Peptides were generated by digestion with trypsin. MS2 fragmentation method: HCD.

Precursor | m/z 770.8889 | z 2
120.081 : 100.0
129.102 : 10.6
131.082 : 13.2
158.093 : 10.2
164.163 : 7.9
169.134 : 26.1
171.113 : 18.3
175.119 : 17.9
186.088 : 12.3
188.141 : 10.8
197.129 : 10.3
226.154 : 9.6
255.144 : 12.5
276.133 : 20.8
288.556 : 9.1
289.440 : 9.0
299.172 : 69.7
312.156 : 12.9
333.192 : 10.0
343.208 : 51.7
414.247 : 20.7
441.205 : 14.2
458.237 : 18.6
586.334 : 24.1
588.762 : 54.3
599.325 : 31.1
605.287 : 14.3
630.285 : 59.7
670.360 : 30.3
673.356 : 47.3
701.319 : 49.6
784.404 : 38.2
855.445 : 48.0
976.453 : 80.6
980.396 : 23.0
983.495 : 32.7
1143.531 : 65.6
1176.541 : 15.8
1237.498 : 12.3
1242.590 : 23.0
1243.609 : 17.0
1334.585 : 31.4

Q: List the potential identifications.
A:
1) LGQVC[+57.0215]QANAGQAPAR [secure]

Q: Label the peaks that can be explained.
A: b3 (299.172), y11 (1143.531), y3 (343.208), y9 (855.445), y8 (784.404), y10 (983.495), y6 (599.325), y7 (670.360), y12 (1242.590), y4 (414.247), b2 (171.113), y1 (175.119), y1-NH3 (158.093)

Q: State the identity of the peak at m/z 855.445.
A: For m/z 855.445, the assignment is y9: the last 9 residues (ANAGQAPAR), charge 1+.

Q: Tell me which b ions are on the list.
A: b2 and b3.

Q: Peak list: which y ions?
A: y1, y3, y4, y6, y7, y8, y9, y10, y11 and y12.